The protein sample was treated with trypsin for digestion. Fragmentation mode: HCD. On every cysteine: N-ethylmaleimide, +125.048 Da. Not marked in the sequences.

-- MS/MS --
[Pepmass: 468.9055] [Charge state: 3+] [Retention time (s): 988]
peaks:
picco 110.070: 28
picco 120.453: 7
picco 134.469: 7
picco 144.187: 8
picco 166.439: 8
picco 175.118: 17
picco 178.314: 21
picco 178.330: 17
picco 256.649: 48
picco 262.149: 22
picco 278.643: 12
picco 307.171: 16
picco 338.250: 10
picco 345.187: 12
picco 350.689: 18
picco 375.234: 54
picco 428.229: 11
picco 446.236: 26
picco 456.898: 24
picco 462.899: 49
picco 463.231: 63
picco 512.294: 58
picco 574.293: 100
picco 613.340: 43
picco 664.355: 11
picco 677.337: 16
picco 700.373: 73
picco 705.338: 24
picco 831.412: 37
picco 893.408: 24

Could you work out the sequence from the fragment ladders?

The precursor's neutral mass is 1403.695 Da, given m/z 468.9055 and charge 3+.

y series, read from the C-terminus, starting from water plus a proton (19.018):
y1 175.118: +156.100 = R
y2 262.149: +87.031 = S
y3 375.234: +113.085 = L/I
y4 512.294: +137.060 = H
y5 613.340: +101.046 = T
y6 700.373: +87.033 = S
y7 831.412: +131.039 = M
Remainder from the last y ion to MH+: 573.29 = an open gap

b ions in order from the N-terminus, measured from a proton (1.007):
b(n) 345.187: +344.180 = an open gap
b(n) 446.236: +101.049 = T
b(n) 574.293: +128.057 = Q
b(n) 705.338: +131.045 = M
b(n) 893.408: +188.070 = a gap that may be G + M, or S + T (this step gives no order)

What the steps support is [344.180]TQMSTHLSR; they leave the rest open. L stands for leucine or isoleucine, which have the same mass.

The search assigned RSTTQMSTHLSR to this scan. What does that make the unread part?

RST accounts for the 344.180 gap (calc. 344.181).
Whole peptide: calculated 1403.694 Da, measured 1403.695.

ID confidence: almost certain
What each peak is:
- 574.293: b5
- 700.373: y6
- 463.231: precursor-NH3^3
- 512.294: y4
- 375.234: y3
- 462.899: precursor-H2O^3
- 256.649: y4^2
- 613.340: y5
- 831.412: y7
- 110.070: Imm-H
- 446.236: b4
- 705.338: b6
- 893.408: b8
- 262.149: y2
- 350.689: y6^2
- 175.118: y1
- 307.171: y5^2
- 677.337: a6
- 278.643: b5-H2O^2
- 345.187: b3
- 428.229: b4-H2O